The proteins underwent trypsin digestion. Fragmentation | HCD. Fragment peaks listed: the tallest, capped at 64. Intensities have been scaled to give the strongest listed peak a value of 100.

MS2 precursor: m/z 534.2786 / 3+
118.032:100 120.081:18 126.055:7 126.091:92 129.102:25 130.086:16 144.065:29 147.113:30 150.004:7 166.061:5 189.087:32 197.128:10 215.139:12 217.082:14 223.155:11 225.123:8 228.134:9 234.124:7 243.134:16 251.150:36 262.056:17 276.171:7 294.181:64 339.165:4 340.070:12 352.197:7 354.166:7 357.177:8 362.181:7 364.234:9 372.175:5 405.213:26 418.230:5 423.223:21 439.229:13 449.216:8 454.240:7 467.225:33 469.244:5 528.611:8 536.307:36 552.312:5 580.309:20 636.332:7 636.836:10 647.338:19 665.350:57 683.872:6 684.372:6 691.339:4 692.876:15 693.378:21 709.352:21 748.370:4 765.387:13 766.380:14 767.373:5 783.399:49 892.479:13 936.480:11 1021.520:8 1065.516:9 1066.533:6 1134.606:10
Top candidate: DTLHLEGK(ac)ELEFK
Confidence: 45%
Other contenders: DTIHLEGK(ac)ELEFK (confidence 45%)
I/L variants: identical fragment masses.
Observed mass: 1599.814 Da
Assigned peaks (best match): 147.113 y1, 294.181 y2, 423.223 y3, 536.307 y4, 665.350 y5, 418.230 y6++, 892.479 y7, 1021.520 y8, 1134.606 y9, 636.332 y10++, 692.876 y11++, 217.082 b2, 467.225 b4, 580.309 b5, 709.352 b6, 936.480 b8, 1065.516 b9, 129.102 y1-H2O, 130.086 y1-NH3, 276.171 y2-H2O, 405.213 y3-H2O, 647.338 y5-H2O, 683.872 y11-H2O++, 449.216 b4-H2O, 691.339 b6-H2O, 189.087 a2, 439.229 a4, 552.312 a5, 197.128 internal TL-H2O, 215.139 internal TL, 223.155 internal LH-CO, 225.123 internal LE-H2O, 228.134 internal GK(ac), 243.134 internal LE, 251.150 internal LH, 339.165 internal EGK(ac)-H2O, 352.197 internal TLH, 354.166 internal ELE-H2O, 357.177 internal EGK(ac), 364.234 internal LHL, 372.175 internal ELE, 120.081 immonium F, 126.091 immonium K(ac)-NH3, 636.836 y10++ isotope, 684.372 y11-H2O++ isotope, 693.378 y11++ isotope